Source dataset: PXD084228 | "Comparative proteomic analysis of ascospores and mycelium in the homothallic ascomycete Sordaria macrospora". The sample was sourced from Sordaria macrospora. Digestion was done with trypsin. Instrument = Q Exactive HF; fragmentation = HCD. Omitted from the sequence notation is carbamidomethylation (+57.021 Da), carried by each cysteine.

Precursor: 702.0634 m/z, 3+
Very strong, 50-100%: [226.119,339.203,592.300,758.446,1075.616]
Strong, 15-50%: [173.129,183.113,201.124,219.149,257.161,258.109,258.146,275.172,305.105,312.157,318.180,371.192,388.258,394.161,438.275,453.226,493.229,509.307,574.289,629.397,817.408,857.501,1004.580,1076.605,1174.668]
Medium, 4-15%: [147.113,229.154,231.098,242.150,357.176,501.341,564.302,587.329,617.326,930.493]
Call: VTEYVPQIVAFVEQIIQK
Assignment confidence: 99%
Modifications: none | Calculated mass: 2103.1616 Da | Precursor error: +3.2 ppm | Share of listed intensity explained: 87% | Backbone bonds with an ion: 14 of 17 | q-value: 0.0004 | Protein match: cysteine--tRNA ligase (SMACR_03362, A0A8S8ZV43) | Measured neutral mass: 2103.168 Da
Peak labels: y(1) = 147.113, a(2) = 173.129, b(2)-H2O = 183.113, b(2) = 201.124, int(PQ) = 226.119, int(TE) = 231.098, int(QI) = 242.150, y(2)-H2O = 257.161, int(EQ) = 258.109, y(2)-NH3 = 258.146, y(2) = 275.172, b(3)-H2O = 312.157, int(VAF) = 318.180, int(PQI) = 339.203, int(VEQ) = 357.176, int(EQI) = 371.192, y(3) = 388.258, int(TEY) = 394.161, int(VPQI) = 438.275, b(4) = 493.229, y(4) = 501.341, int(PQIVA) = 509.307, a(5) = 564.302, b(5)-H2O = 574.289, b(5) = 592.300, y(5) = 629.397, y(6) = 758.446, b(7) = 817.408, y(7) = 857.501, b(8) = 930.493, y(8) = 1004.580, y(9) = 1075.616, y(10) = 1174.668